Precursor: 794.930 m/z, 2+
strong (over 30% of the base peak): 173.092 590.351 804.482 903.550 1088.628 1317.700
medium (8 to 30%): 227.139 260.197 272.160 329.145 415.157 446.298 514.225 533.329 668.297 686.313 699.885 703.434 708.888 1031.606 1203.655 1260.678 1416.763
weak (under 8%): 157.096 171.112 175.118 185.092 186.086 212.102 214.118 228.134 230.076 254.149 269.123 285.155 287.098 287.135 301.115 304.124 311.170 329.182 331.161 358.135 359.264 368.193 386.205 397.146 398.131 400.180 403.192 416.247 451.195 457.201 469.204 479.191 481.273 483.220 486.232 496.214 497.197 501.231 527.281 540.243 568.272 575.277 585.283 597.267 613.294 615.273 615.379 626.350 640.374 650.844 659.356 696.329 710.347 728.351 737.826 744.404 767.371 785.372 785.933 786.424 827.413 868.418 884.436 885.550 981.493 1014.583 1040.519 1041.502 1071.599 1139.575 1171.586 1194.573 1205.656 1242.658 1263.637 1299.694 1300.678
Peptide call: TAVGGDGQVTLGSSVIK [very high]
PTMs: none
Chemical formula: C67H117N19O25
Theoretical neutral mass: 1587.8468 Da
Bonds covered: 15 of 16
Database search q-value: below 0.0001
Species: Aquifex aeolicus
Order not shown by the fragments: I16-K17
Interpreted peaks: {"y2": 260.20, "y3": 359.26, "y4": 446.30, "y5": 533.33, "y6": 590.35, "y7": 703.43, "y8": 804.48, "y9": 903.55, "y10": 1031.61, "y11": 1088.63, "y12": 1203.66, "y13": 1260.68, "y14": 1317.70, "y14²⁺": 659.36, "y15": 1416.76, "y15²⁺": 708.89, "y16²⁺": 744.40, "b2": 173.09, "b3": 272.16, "b4": 329.18, "b5": 386.21, "b6": 501.23, "b8": 686.31, "b9": 785.37, "y10-NH3": 1014.58, "y11-NH3": 1071.60, "y13-H2O": 1242.66, "y14-H2O": 1299.69, "y14-NH3": 1300.68, "y14-NH3²⁺": 650.84, "y15-H2O²⁺": 699.89, "b3-H2O": 254.15, "b4-H2O": 311.17, "b5-H2O": 368.19, "b6-H2O": 483.22, "b7-H2O": 540.24, "b8-H2O": 668.30, "b9-H2O": 767.37, "b10-H2O": 868.42, "b11-H2O": 981.49, "p-H2O²⁺": 785.93, "p-NH3²⁺": 786.42, "internal VG": 157.10, "internal AV": 171.11, "internal GQ": 186.09, "internal VGG": 214.12, "internal QV": 228.13, "internal GGD": 230.08, "internal GQV": 285.16, "internal GGDG": 287.10, "internal DGQ": 301.12, "internal VGGD": 329.15, "internal GSSV": 331.16, "internal GDGQ": 358.14, "internal DGQV": 400.18}

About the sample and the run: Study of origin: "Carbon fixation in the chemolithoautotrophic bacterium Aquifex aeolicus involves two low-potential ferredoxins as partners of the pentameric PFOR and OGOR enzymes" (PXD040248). Origin (species): Aquifex aeolicus. Sample conditions: strain: VF5; material: cells; medium: SME mineral medium with thiosulfate under H2/CO2; time: late exponential phase; extract: total protein extract (5% SDS), S-Trap digestion. Proteins were proteolysed with trypsin. Fragmentation: HCD; instrument: Q Exactive.